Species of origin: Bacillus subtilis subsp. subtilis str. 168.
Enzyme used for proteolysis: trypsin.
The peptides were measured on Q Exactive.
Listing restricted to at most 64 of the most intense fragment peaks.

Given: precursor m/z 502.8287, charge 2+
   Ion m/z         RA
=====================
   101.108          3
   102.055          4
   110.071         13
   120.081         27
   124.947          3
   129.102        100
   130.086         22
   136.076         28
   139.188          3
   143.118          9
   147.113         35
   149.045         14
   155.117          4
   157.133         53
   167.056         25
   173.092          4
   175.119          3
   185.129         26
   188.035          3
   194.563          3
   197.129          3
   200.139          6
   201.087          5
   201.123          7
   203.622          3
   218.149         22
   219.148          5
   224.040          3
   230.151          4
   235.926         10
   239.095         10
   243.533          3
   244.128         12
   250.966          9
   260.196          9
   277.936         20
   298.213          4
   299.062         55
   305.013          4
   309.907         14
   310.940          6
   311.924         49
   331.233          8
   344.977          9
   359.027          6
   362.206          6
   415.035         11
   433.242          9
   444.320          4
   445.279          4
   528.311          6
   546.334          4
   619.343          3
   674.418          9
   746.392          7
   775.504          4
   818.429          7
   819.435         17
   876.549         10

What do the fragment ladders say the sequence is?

Charge 2+ and m/z 502.8287 put the neutral mass of the precursor at 1003.643 Da.

y ions in order from the C-terminus, measured from water plus a proton (19.018):
y1 147.113: +128.095 = K
y2 218.149: +71.036 = A
y3 331.233: +113.084 = L/I
y4 444.320: +113.087 = L/I
y? 775.504: +331.184 = a stretch that the mass alone does not identify
y? 876.549: +101.045 = T
Subtracting the last y ion from MH+: 128.10 = K

b ions: N-terminus first, starting mass one proton (1.007):
b2 230.151: +229.144 = a gap consistent with K + T
b? 674.418: +444.267 = a stretch that the mass alone does not identify
Step from the last b ion to MH+ less water: 312.22 = tentatively R + R

Together the steps give KT[331.184]LLAK, with each open stretch written as its mass. Leu and Ile weigh the same, so both are written L.

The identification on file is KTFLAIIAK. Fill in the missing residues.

Gap 331.184 -> FLA (331.190)
Its calculated mass is 1003.643 Da, and the precursor gives 1003.643.

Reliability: secure
Ions assigned: 129.102 [y1-H2O]; 147.113 [y1]; 120.081 [imm. F]; 218.149 [y2]; 130.086 [y1-NH3]; 876.549 [y8]; 433.242 [internal-TFLA]; 674.418 [b6]; 331.233 [y3]; 201.123 [y2-NH3]; 200.139 [y2-H2O]; 362.206 [internal-TFL]; 230.151 [b2]; 775.504 [y7]; 445.279 [internal-FLAI]; 298.213 [internal-LAI]; 444.320 [y4]; 101.108 [a1]